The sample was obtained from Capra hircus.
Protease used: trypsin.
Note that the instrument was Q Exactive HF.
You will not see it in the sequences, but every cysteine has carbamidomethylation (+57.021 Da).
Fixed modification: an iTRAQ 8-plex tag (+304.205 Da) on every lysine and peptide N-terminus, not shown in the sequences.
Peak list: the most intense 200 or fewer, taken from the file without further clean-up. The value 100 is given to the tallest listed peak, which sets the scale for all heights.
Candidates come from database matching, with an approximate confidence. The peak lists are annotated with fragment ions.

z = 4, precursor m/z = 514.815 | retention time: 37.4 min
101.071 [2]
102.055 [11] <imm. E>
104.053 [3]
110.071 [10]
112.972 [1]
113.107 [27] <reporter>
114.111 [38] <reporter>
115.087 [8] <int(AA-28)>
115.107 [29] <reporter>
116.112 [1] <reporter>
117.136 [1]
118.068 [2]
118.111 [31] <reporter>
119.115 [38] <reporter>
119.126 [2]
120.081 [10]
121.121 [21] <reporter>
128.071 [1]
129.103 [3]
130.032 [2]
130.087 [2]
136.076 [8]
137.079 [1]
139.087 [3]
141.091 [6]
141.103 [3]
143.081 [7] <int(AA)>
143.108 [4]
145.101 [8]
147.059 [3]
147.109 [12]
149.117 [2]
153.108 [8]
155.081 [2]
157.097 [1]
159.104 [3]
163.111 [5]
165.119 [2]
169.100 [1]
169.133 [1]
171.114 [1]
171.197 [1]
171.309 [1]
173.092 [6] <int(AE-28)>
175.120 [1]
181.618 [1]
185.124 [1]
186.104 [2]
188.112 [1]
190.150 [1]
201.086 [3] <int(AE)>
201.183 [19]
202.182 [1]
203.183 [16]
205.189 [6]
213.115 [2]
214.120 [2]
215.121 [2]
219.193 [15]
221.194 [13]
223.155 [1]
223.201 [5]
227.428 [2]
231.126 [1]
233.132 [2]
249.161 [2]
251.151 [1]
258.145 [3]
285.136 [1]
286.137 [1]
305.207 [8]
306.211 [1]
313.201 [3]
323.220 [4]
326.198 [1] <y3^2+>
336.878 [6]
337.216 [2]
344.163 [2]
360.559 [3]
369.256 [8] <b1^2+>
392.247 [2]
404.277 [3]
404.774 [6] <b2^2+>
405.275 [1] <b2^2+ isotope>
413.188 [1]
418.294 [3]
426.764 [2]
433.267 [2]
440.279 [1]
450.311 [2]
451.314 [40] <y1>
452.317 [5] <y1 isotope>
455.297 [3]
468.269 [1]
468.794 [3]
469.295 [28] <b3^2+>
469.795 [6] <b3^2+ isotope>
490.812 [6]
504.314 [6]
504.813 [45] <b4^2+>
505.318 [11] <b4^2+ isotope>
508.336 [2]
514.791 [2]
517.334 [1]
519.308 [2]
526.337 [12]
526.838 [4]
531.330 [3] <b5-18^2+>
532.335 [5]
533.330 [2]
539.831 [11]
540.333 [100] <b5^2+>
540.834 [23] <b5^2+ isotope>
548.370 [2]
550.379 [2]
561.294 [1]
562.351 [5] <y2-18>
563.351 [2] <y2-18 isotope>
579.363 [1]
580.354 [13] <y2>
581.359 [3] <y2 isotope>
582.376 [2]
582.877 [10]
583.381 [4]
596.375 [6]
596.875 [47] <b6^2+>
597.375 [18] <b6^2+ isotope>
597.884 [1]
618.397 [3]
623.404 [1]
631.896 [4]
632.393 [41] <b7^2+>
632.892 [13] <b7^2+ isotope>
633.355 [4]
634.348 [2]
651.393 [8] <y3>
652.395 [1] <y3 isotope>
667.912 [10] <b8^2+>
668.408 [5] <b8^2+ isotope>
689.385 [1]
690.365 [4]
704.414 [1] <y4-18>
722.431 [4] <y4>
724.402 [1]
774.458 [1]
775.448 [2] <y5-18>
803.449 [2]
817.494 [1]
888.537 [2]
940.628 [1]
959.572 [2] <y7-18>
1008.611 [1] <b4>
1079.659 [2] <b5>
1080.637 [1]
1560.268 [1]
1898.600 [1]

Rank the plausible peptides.
1) KAEAALAAAAEK [99%]

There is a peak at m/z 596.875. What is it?
Identity of m/z 596.875: b6^2+ - the first 6 residues (KAEAAL), charge 2+.

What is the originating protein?
Selenoprotein H (A0A8C2QZ99), residues 9 to 20; number of other genes with the same peptide: 1.

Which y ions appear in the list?
y1, y2, y3 and y4.

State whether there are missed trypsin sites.
1 missed, following K1.